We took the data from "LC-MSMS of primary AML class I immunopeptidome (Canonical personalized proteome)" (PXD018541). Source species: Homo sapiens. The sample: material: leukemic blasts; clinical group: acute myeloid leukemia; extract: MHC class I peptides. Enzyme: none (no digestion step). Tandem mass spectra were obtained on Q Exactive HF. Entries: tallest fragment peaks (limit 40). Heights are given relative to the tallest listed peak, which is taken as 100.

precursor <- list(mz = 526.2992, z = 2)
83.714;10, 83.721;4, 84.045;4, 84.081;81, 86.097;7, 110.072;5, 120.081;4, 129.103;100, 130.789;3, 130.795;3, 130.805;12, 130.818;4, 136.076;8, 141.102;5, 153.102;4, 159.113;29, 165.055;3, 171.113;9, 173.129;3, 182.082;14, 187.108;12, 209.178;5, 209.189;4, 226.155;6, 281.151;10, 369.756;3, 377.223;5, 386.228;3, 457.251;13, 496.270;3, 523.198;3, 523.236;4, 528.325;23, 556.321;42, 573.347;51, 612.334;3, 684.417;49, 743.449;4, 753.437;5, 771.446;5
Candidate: RVSNVKSVY
How sure: 99%
Mods: none
Formula: C46H78N14O14
Explained intensity: 47%
Source protein: DNA replication licensing factor MCM4 (MCM4, P33991)
Residues: 404-412
Protein's organism: Homo sapiens
Residues whose order the peaks leave open: R1-N4
Fragment annotation:
83.714;10 = ?, 83.721;4 = ?, 84.045;4 = ?, 84.081;81 = K-NH3 immonium, 86.097;7 = ?, 110.072;5 = ?, 120.081;4 = ?, 129.103;100 = ?, 130.789;3 = ?, 130.795;3 = ?, 130.805;12 = ?, 130.818;4 = ?, 136.076;8 = Y immonium, 141.102;5 = ?, 153.102;4 = ?, 159.113;29 = ?, 165.055;3 = ?, 171.113;9 = ?, 173.129;3 = ?, 182.082;14 = y1, 187.108;12 = ?, 209.178;5 = ?, 209.189;4 = ?, 226.155;6 = ?, 281.151;10 = y2, 369.756;3 = ?, 377.223;5 = b7-H2O++, 386.228;3 = b7++, 457.251;13 = b4, 496.270;3 = y4, 523.198;3 = ?, 523.236;4 = ?, 528.325;23 = a5, 556.321;42 = b5, 573.347;51 = ?, 612.334;3 = ?, 684.417;49 = b6, 743.449;4 = a7, 753.437;5 = b7-H2O, 771.446;5 = b7